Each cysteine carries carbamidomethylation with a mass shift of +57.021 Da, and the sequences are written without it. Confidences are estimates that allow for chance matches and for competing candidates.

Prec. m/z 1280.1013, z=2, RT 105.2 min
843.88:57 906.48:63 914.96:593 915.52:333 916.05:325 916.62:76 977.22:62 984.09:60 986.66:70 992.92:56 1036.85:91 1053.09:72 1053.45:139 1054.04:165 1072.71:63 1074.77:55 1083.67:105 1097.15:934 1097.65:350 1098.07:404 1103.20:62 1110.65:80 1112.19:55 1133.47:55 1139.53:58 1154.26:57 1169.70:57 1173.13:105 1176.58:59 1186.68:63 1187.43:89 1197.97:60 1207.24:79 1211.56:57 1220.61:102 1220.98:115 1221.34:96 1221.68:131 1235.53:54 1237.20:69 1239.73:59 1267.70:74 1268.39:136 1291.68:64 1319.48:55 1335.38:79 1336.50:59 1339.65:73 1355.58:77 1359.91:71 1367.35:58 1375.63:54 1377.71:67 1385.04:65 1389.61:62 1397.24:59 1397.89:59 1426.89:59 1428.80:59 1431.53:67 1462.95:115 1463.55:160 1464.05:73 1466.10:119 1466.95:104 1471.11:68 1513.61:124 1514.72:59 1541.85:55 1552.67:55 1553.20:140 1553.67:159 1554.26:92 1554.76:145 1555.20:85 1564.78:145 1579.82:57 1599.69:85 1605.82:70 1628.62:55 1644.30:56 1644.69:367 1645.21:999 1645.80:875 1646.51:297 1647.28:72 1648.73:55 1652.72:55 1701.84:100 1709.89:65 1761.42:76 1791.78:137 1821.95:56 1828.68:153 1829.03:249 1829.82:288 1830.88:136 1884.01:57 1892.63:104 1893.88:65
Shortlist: {"TLPLEITYDSASGQSEEEFISSR": "very likely"}
Modified residues: none
Chemical formula: C110H171N27O43
Bonds covered: 11 of 22
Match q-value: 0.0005
Source protein: TauD/TfdA-like domain-containing protein (AB1Y20_009314, A0AB34K0D8)
Taxon: Prymnesium parvum
Residues the ladder does not order: T1-L2, P3-I6, S15-E17, E18-R23
Fragment ions: 1083.67: y9; 1133.47: b10; 1173.13: y21²⁺; 1186.68: b11-H2O; 1211.56: y10; 1268.39: y11; 1291.68: b12; 1355.58: y12; 1513.61: y14; 1514.72: y14+i; 1628.62: y15; 1791.78: y16; 1821.95: b17; 1892.63: y17

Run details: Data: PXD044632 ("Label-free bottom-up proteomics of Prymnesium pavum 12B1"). The sample under study is from Prymnesium parvum. Recorded for this sample: strain: 12B1; material: lyophilized cell pellet; extract: tryptic peptides (urea/SDS lysate). For digestion, trypsin was used. Fragmentation: CID; instrument: Orbitrap Fusion. Fragment tolerance: 0.5 m/z.